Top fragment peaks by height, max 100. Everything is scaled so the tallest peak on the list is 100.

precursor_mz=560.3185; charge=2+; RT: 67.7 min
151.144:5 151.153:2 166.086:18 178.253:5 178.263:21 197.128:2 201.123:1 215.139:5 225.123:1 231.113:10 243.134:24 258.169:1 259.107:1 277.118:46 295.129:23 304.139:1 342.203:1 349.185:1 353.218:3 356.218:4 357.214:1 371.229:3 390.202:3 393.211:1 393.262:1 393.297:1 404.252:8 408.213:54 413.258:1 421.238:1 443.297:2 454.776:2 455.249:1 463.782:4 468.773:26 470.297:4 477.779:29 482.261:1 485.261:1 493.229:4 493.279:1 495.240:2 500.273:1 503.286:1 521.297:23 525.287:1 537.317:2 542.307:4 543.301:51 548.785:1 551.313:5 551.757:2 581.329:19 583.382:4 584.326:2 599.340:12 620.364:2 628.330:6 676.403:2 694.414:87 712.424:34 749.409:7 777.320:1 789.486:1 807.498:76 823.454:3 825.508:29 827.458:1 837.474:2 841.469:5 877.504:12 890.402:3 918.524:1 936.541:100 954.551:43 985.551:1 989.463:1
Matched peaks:
  166.086 y1 +F
  295.129 y2 +E
  408.213 y3 +L
  521.297 y4 +I
  620.364 y5 +V
  749.409 y6 +E
  877.504 y7 +K
  243.134 b2 +EI
  371.229 b3 +K
  500.273 b4 +E
  599.340 b5 +V
  712.424 b6 +I
  825.508 b7 +L
  413.258 b7 2+
  954.551 b8 +E
  477.779 b8 2+
  277.118 y2-H2O
  390.202 y3-H2O
  503.286 y4-H2O
  225.123 b2-H2O
  353.218 b3-H2O
  482.261 b4-H2O
  581.329 b5-H2O
  694.414 b6-H2O
  807.498 b7-H2O
  404.252 b7-H2O 2+
  936.541 b8-H2O
  468.773 b8-H2O 2+
  215.139 a2
  551.313 precursor-H2O 2+
  342.203 internal-EVI
  356.218 internal-ILE
  357.214 internal-KEV
  470.297 internal-IKEV
First choice: EIKEVILEF, 99%
Modified residues: none
Share of listed intensity explained: 81%
Backbone bonds with an ion: 7 of 8
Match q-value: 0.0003
Protein match: Intermembrane lipid transfer protein VPS13C (VPS13C, Q709C8)
Protein positions: 916-924
Protein's organism: Homo sapiens
Order taken from the database: E1-I2

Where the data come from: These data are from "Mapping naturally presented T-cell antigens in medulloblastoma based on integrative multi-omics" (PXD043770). The sample derives from Homo sapiens. Experimental condition: material: brain tumor tissue; clinical group: medulloblastoma; extract: HLA class I immunoprecipitation (W6/32). The peptides were not produced by a protease digestion step. Instrument = Orbitrap Fusion Lumos; fragmentation = CID.